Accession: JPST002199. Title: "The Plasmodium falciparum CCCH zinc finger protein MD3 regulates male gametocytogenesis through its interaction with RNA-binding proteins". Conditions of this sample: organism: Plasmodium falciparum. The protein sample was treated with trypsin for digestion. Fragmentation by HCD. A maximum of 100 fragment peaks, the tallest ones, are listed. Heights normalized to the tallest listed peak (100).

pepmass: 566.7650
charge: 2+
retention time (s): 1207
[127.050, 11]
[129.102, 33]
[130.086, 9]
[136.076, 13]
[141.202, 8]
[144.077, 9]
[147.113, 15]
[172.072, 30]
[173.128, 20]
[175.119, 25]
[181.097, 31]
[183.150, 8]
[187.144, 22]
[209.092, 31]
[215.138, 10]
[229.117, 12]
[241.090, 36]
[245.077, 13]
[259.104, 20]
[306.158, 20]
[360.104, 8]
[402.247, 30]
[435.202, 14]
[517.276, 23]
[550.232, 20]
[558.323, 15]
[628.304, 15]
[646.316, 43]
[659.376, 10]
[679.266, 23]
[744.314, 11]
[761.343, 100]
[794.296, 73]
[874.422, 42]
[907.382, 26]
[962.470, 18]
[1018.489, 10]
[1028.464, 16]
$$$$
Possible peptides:
1. NGSLDEDLNR	99%
PTMs: none
Mass error: -0.2 ppm
Explained intensity: 49%
Cleavages seen: 8 of 9
Measured neutral mass: 1131.515 Da
Stretches of unproven order: L8-N9
Fragment annotation: 175.119 [y1], 402.247 [y3], 517.276 [y4], 646.316 [y5], 761.343 [y6], 874.422 [y7], 1018.489 [y9], 172.072 [b2], 259.104 [b3], 628.304 [y5-H2O], 744.314 [y6-NH3], 241.090 [b3-H2O], 144.077 [a2], 229.117 [LD internal], 245.077 [DE internal], 360.104 [DED internal]